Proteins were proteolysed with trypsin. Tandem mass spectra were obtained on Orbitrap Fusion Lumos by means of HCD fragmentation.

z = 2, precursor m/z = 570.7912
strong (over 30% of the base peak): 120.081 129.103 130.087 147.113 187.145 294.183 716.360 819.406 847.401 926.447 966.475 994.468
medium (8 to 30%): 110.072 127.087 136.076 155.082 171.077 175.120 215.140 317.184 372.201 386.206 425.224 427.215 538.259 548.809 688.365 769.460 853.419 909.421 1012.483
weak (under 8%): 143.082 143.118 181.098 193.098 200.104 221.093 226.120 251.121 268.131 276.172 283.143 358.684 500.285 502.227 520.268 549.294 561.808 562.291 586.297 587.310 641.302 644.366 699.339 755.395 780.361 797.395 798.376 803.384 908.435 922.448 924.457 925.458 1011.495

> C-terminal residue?
K, lysine.

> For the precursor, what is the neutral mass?
From (m/z − 1.00728) × 2 we get 1139.568 Da.

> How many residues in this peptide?
9 residues long.

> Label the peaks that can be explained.
b7 at 847.40, b6 at 716.36, imm(F) at 120.08, y1 at 147.11, a8 at 966.48, a2 at 187.15, y1-H2O at 129.10, y1-NH3 at 130.09, b8 at 994.47, y2 at 294.18, a7 at 819.41, y7 at 926.45, a6 at 688.37, y7-NH3 at 909.42, y3 at 425.22, b2 at 215.14, b4 at 500.29, y7-H2O at 908.44, y2-H2O at 276.17, y8^2 at 520.27, y6 at 797.40, b6-NH3 at 699.34, y5 at 641.30, b6^2 at 358.68, int(ERSE) at 502.23

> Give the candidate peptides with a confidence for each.
1) TIERSEMFK 99%

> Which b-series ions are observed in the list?
b2, b4, b6, b7 and b8.

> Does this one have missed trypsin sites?
It contains 1, located after R4.